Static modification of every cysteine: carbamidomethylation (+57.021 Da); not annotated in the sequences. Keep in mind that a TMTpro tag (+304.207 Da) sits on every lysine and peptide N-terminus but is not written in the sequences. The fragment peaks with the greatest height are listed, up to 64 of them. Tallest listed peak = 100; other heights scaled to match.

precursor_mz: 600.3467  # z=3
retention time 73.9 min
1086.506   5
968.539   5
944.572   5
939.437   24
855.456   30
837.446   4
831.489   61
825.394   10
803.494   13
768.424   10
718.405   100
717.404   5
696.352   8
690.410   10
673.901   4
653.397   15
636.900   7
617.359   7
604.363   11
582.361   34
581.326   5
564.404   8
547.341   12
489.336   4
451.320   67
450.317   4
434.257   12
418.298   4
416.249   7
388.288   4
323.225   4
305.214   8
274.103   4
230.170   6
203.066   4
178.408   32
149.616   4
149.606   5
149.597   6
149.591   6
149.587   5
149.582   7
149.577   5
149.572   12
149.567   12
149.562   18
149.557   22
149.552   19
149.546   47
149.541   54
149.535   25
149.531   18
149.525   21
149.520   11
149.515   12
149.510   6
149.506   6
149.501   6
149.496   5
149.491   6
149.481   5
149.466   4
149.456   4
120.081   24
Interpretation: EIGNIISDAMK
P(correct): 99%
Error: +1.5 ppm
Matched intensity: 43%
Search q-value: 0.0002
Protein match: 60 kDa heat shock protein, mitochondrial (HSPD1, P10809)
Precursor neutral mass: 1798.018 Da
Stretches of unproven order: none
Assignments:
274.103 internal SDA
305.214 intact tag
434.257 b_1
451.320 y_1
547.341 b_2
582.361 y_2
604.363 b_3
653.397 y_3
690.410 a_4
718.405 b_4
768.424 y_4
803.494 a_5
831.489 b_5
837.446 y_5-H2O
855.456 y_5
944.572 b_6
968.539 y_6

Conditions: Sample origin: Homo sapiens. Conditions of this sample: strain: HCT116; material: cell lysate; extract: soluble fraction after 48-58 °C heat gradient; multiplexed treatments: water control, O-acetyl-ADP-ribose, ADP-ribose, nicotinamide, NAD, AMP (1 mM each). Peptides were produced with trypsin as the protease. MS/MS on Orbitrap Fusion Lumos, fragmentation by HCD.